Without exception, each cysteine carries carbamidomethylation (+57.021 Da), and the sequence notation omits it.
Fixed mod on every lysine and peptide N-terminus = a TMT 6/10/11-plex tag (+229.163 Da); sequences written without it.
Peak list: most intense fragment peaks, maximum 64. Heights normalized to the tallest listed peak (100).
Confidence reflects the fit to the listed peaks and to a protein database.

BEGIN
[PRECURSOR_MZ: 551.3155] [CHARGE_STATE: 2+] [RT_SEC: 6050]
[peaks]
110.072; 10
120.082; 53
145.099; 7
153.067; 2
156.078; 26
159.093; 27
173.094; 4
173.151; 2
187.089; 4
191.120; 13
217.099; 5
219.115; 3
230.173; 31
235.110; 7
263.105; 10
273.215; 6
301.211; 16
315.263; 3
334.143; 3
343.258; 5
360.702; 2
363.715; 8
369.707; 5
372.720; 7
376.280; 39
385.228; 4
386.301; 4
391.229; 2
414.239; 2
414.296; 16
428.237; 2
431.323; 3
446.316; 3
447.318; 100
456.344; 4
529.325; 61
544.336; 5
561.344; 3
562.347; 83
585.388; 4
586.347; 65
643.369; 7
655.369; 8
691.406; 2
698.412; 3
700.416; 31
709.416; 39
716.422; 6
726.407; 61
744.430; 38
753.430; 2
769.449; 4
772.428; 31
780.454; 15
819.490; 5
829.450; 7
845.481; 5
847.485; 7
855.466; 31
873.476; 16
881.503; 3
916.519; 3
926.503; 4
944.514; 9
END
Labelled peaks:
y1 +H 156.078
b1 +I 343.258
b2 +L 456.344
b3 +E 585.388
b4 +D 700.416
b5 +F 847.485
a1 315.263
a5 819.490
immonium H 110.072
immonium F 120.082
tag ion 230.173
Candidates: {"ILEDFVH": "60%"}
Precursor neutral mass: 1100.616 Da

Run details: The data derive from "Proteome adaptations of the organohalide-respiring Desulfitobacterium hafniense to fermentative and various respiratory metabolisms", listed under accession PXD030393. The sample was prepared from Desulfitobacterium hafniense DCB-2. The sample: strain: DCB-2; material: cells; extract: OFF-Gel peptide fraction; fraction: 01. Proteins were digested with trypsin. The instrument was Orbitrap Fusion Lumos, and the fragmentation method was HCD.